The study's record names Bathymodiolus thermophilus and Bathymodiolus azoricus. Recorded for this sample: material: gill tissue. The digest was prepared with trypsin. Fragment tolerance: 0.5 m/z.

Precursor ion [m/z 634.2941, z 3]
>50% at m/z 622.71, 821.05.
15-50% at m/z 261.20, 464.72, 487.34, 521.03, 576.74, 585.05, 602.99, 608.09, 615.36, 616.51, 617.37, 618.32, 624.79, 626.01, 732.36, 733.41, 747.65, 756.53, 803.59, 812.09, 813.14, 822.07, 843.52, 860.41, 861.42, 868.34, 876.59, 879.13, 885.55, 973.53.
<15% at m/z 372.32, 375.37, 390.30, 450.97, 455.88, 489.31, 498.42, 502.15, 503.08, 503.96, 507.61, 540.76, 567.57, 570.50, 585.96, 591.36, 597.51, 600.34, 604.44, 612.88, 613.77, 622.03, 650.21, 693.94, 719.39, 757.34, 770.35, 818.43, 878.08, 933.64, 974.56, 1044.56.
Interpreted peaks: 261.20 = y2 +NK | 390.30 = y3 +E | 489.31 = y4 +V | 732.36 = y6 +EN | 860.41 = y7 +Q | 973.53 = y8 +L | 487.34 = y8^2+ | 1044.56 = y9 +A | 885.55 = y15^2+ | 770.35 = b6 | 464.72 = b8^2+ +SA | 878.08 = b15^2+ | 626.01 = y11-18^2+ | 576.74 = b10-18^2+ or b10-17^2+ | 756.53 = y13^2+ or b13^2+ | 812.09 = b14-18^2+ or y14-18^2+ | 821.05 = y14^2+ or b14^2+ | 733.41 = y6 isotope | 861.42 = y7 isotope | 974.56 = y8 isotope
Rank 1: MEEKDHSALQENVENK - very strong, 99%
Modifications: none; Formula: C77H125N23O31S; Monoisotopic mass: 1899.8633 Da; Precursor mass error: -1.5 ppm; Intensity explained: 43%; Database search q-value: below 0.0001